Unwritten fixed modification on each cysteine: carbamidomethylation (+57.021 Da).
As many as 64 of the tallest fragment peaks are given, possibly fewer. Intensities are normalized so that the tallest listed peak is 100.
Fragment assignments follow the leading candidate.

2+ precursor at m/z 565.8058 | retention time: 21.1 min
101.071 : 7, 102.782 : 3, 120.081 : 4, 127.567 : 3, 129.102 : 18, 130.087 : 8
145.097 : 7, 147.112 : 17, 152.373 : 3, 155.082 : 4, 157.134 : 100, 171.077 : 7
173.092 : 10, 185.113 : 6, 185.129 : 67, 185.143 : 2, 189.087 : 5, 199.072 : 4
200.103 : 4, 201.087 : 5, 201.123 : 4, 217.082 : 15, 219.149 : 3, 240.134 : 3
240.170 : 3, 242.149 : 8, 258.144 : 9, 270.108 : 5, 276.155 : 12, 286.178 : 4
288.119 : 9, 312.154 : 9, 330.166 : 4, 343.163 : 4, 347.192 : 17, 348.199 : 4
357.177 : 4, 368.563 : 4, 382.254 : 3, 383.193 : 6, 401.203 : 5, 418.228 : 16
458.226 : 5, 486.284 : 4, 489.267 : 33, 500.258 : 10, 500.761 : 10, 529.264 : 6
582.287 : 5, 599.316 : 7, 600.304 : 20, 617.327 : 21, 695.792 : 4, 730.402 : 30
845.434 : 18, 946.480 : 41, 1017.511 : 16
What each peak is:
147.112	y1
276.155	y2
347.192	y3
418.228	y4
489.267	y5
617.327	y6
730.402	y7
845.434	y8
946.480	y9
1017.511	y10
185.129	b2
286.178	b3
401.203	b4
129.102	y1-H2O
130.087	y1-NH3
258.144	y2-H2O
330.166	y3-NH3
599.316	y6-H2O
600.304	y6-NH3
500.258	y10-H2O++
383.193	b4-H2O
157.134	a2
145.097	AT-CO internal
155.082	AT-H2O internal
173.092	AT internal
189.087	TD-CO internal
199.072	TD-H2O internal
200.103	QA internal
201.087	AE internal
217.082	TD internal
242.149	LQ internal
270.108	ATD-H2O internal
288.119	ATD internal
343.163	AAAE internal
357.177	DLQ internal
458.226	TDLQ internal
101.071	Q immonium
500.761	y10-H2O++ isotope
Possible peptides:
1. LATDLQAAAEK | 0.99
Modifications: none; Calculated monoisotopic mass: 1129.5979 Da; Precursor mass error: -0.8 ppm; Intensity explained: 88%; Measured neutral mass: 1129.597 Da

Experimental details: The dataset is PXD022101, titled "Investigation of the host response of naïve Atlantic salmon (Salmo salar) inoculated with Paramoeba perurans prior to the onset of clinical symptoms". The sample comes from Salmo salar. Sample conditions: material: blood serum. Protease for the digest: trypsin. MS/MS on Q Exactive, fragmentation by HCD.